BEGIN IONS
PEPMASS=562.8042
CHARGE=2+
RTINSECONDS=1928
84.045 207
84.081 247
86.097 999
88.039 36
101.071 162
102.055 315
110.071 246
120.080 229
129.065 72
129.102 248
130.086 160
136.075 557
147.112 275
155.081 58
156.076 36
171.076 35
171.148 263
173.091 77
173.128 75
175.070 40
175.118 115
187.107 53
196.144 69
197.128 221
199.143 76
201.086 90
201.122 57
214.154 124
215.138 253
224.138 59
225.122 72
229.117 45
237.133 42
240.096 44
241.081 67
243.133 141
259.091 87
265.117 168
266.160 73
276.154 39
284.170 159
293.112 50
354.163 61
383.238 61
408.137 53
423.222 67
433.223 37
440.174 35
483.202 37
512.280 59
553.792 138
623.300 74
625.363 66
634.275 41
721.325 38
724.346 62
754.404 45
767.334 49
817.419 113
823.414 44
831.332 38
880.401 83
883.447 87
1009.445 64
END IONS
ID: QLEELEVHK (90%)
Mods: none
Chemical formula: C49H81N13O17
Precursor mass error: +5.8 ppm
Intensity explained: 52%
Protein: Myosin tail domain-containing protein (LOC115593208, A0A671VLB5)
Residues: 725-733
Taxon: Sparus aurata
Measured neutral mass: 1123.594 Da
Ions assigned:
imm E-18	84.05
imm K-17	84.08
imm L/I	86.10
a1	101.07
imm E	102.06
imm H	110.07
y1-18	129.10
y1-17	130.09
y1	147.11
a2	214.15
b2-18	224.14
b2-17	225.12
y2-18	266.16
y2	284.17
b3-17	354.16
y3	383.24
y7-18(2+)	433.22
b4-17	483.20
y4	512.28
precursor-18(2+)	553.79
y5	625.36
b6-18	724.35
y6	754.40
b7-18	823.41
y7	883.45

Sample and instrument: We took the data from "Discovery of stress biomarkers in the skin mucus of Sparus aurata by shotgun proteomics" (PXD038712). The sample was prepared from Sparus aurata. Proteolytic enzyme: trypsin. These spectra were measured on Q Exactive.